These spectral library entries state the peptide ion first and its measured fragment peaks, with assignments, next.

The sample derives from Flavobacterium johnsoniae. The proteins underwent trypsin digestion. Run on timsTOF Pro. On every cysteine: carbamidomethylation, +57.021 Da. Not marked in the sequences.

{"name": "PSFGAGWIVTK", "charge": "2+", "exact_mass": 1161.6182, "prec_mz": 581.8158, "peaks": [[207.104, 39], [207.111, 21], [217.131, 29], [240.094, 30], [244.107, 33], [314.148, 22, "b3-H2O"], [330.217, 27], [332.158, 26, "b3"], [344.171, 16], [347.221, 29], [348.171, 17], [373.176, 15], [389.181, 22, "b4"], [399.707, 16], [445.244, 20], [459.188, 33], [463.197, 20], [472.210, 16], [485.250, 62], [485.722, 20], [487.224, 16], [491.238, 16], [499.301, 19], [500.225, 15], [533.272, 17], [533.287, 27, "y10++"], [563.799, 20], [572.813, 62, "precursor-H2O++"], [587.299, 27], [589.245, 17], [618.309, 17], [632.317, 47], [632.350, 19], [646.385, 36, "y5"], [663.366, 17], [675.332, 38], [698.344, 29], [703.384, 32], [703.412, 218, "y6"], [704.317, 32], [729.397, 17], [755.295, 17], [774.448, 64, "y7"], [798.404, 34, "b8-H2O"], [816.402, 93, "b8"], [817.418, 16], [818.416, 39], [831.476, 280, "y8"], [853.423, 19], [896.375, 17], [897.479, 20], [899.502, 15], [915.469, 74, "b9"], [920.486, 16], [977.509, 15], [978.552, 208, "y9"], [1065.581, 105, "y10"], [1066.561, 33], [1067.584, 47], [1076.562, 69], [1100.560, 15], [1141.986, 24], [1162.627, 999, "precursor"], [1165.546, 29]]}
Conf.: 0.99